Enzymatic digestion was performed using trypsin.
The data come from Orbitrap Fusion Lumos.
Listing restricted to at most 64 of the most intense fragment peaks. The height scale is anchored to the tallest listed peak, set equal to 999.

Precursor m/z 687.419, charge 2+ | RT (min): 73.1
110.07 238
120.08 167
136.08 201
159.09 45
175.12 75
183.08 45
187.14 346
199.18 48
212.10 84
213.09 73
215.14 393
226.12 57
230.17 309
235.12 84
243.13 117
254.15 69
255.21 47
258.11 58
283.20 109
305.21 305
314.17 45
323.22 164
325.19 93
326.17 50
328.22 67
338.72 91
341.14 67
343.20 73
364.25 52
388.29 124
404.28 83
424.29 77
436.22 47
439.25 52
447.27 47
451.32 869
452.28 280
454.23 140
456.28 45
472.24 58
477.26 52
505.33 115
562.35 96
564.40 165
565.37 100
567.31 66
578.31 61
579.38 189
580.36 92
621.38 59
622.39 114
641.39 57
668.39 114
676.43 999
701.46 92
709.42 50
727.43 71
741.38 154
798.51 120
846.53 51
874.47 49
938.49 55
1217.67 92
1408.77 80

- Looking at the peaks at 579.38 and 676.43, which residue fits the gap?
  A difference of 97.05 is observed; it matches proline (P), residue mass 97.05.

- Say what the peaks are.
  187.14 a(2)
215.14 b(2)
258.11 EAG internal
305.21 whole tag
314.17 IEA internal
328.22 b(3)
439.25 b(4)-H2O
451.32 y(1)
562.35 y(2)-NH3
567.31 b(6)-H2O
579.38 y(2)
676.43 y(3)
846.53 y(5)

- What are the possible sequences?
  TLIEAGLPQK[TMTpro] [secure]

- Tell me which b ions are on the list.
  b2 and b3.

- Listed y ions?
  y1, y2, y3 and y5.